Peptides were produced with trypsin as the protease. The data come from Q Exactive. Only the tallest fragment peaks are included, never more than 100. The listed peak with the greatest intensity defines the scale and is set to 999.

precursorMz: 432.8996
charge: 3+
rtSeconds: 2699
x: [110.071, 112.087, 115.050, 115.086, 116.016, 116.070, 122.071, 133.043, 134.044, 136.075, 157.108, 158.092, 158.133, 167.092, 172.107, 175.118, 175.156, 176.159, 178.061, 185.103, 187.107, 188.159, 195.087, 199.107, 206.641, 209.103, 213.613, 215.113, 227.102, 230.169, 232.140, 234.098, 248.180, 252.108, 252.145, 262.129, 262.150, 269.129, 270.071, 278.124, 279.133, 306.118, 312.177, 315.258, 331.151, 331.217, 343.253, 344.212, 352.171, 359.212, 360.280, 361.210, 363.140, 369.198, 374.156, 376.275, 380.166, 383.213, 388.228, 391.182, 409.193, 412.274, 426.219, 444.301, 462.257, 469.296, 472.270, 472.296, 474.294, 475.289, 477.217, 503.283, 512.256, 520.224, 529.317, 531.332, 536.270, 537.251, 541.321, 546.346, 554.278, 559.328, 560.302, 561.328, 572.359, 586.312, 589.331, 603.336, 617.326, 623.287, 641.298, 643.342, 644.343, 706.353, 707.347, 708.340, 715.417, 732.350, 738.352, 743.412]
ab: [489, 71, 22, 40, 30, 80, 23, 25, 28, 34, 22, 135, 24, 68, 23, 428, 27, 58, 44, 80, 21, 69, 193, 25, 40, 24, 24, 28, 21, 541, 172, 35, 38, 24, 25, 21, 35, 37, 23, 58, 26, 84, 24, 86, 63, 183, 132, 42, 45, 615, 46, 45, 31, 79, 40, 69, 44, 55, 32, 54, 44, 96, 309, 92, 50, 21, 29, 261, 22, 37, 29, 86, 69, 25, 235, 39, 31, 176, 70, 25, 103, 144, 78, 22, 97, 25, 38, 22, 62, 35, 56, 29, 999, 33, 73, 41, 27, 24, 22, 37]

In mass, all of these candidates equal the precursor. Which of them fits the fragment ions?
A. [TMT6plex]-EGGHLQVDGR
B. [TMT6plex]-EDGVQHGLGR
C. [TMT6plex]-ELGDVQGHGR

Option C.

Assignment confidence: 0.99
Fragment matches: 644.343 b4, 359.212 b1, 230.169 intact tag, 110.071 imm H, 175.118 y1, 426.219 y4, 472.296 b2, 529.317 b3, 195.087 int GH, 331.217 a1, 537.251 y5-NH3, 232.140 y2, 158.092 y1-NH3, 554.278 y5, 444.301 a2, 185.103 y3^2+, 369.198 y3, 112.087 imm R-NH3, 167.092 int GH-CO, 352.171 y3-NH3, 380.166 int QGHG, 409.193 y4-NH3, 269.129 y5-NH3^2+, 743.412 b5, 215.113 y2-NH3, 715.417 a5, 252.108 int GHG, 213.613 y4^2+, 157.108 y1-H2O